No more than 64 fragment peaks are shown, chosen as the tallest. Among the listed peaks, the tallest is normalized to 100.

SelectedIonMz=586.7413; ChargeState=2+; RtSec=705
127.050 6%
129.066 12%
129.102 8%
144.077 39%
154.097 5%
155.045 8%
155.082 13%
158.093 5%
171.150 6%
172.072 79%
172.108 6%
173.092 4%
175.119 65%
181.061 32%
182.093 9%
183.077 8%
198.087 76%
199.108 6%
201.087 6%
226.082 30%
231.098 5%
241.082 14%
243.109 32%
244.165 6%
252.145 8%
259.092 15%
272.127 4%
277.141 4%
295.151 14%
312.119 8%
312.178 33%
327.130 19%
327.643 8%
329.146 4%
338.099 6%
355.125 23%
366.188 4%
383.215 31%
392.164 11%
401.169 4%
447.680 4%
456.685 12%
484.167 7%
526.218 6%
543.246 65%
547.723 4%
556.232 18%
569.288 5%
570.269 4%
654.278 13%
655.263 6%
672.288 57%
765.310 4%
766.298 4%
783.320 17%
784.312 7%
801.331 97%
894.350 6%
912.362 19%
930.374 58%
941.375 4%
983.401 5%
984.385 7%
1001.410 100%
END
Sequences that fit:
1. [Carbamyl]-QAEEEC[Carbamidomethyl]AHR | 0.99
Modifications: carbamylation on the N-terminus and carbamidomethylation on C6 | Molecular formula: C44H69N17O19S | Calculated mass: 1171.4676 Da | Error: +0.4 ppm | Protein's organism: Homo sapiens
Ions assigned:
144.077 a1
158.093 y1-NH3
172.072 b1
173.092 AE-CO internal
175.119 y1
183.077 AE-H2O internal
201.087 AE internal
226.082 b2-NH3
231.098 EE-CO internal
241.082 EE-H2O internal
243.109 b2
259.092 EE internal
272.127 y4(2+)
295.151 y2-NH3
312.178 y2
327.643 y5-H2O(2+)
355.125 b3-NH3
366.188 y3-NH3
383.215 y3
392.164 y6-H2O(2+)
401.169 y6(2+)
456.685 y7-H2O(2+)
484.167 b4-NH3
526.218 y4-NH3
543.246 y4
654.278 y5-H2O
655.263 y5-NH3
672.288 y5
783.320 y6-H2O
784.312 y6-NH3
801.331 y6
912.362 y7-H2O
930.374 y7
983.401 y8-H2O
984.385 y8-NH3
1001.410 y8

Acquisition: Organism(s): Homo sapiens. Sample conditions: clinical group: histologically normal; time: adult; material: CD4+ T cells; extract: basic reversed-phase peptide fractionation; method: basic reversed-phase fractionation, LTQ Orbitrap Elite; fraction: 19. Digestion was done with trypsin. Which fragmentation method? HCD.